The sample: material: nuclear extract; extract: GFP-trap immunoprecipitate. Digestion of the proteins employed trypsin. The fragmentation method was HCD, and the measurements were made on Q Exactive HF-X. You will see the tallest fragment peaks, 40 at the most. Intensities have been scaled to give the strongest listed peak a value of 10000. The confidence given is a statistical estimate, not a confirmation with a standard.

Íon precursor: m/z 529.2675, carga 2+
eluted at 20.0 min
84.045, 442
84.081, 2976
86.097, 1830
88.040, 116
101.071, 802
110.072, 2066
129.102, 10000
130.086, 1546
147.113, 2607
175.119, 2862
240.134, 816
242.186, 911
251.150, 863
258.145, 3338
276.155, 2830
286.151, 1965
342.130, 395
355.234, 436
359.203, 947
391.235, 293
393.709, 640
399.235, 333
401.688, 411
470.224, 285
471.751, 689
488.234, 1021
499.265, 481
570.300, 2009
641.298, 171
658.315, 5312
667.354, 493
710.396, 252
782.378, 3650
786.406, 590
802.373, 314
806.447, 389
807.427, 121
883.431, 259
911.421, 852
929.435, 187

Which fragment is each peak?
147.113 (y1), 276.155 (y2), 488.234 (y4), 786.406 (y7), 471.751 (y8²⁺), 499.265 (b4), 570.300 (b5), 667.354 (b6), 782.378 (b7), 911.421 (b8), 129.102 (y1-H2O), 130.086 (y1-NH3), 258.145 (y2-H2O), 470.224 (y4-H2O), 88.040 (a1), 883.431 (a8), 342.130 (int(PDE)), 84.045 (imm E-H2O), 84.081 (imm K-NH3), 86.097 (imm L/I)

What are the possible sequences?
DRNLAPDEK (confident)

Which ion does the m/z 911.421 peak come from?
m/z 911.421 = b8; the first 8 residues (DRNLAPDE), charge 1+.

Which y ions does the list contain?
y1, y2, y4, y7 and y8.